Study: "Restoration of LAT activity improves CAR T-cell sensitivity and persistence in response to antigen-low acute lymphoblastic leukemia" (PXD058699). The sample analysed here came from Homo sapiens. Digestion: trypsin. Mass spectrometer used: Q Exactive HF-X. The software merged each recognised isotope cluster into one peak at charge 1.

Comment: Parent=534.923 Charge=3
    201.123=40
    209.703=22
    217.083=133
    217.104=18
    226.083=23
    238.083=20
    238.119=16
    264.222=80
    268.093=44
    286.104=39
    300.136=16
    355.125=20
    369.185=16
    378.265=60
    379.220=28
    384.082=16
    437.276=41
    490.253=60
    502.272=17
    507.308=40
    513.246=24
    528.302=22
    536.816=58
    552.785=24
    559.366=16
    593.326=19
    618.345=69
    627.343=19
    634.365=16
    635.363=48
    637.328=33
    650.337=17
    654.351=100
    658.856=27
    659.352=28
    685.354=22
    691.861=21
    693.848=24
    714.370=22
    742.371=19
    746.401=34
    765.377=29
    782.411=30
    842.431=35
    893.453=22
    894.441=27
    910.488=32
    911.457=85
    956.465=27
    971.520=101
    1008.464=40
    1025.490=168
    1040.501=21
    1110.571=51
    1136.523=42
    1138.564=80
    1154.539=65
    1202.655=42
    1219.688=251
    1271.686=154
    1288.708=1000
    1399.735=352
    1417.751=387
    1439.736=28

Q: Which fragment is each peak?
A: 264.222 is y2, 378.265 is y3, 507.308 is y4, 635.363 is y5, 910.488 is y7, 536.816 is y8++, 1219.688 is y9, 693.848 is y10++, 217.083 is b2, 384.082 is b3, 618.345 is y5-NH3, 746.401 is y6-NH3, 528.302 is y8-NH3++, 1202.655 is y9-NH3, 1288.708 is y10-H3PO4, 1417.751 is y11-H3PO4, 286.104 is b3-H3PO4, 742.371 is b6-H3PO4, 502.272 is parent-H3PO4+++

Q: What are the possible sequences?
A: SES(+79.97)FR(+6.02)FQQENLK(+4.03) (0.99)

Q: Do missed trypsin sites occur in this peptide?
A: None present.

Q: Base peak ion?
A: m/z 1288.708 = y10-H3PO4; the last 10 residues (SFRFQQENLK), charge 1+ after loss of phosphoric acid.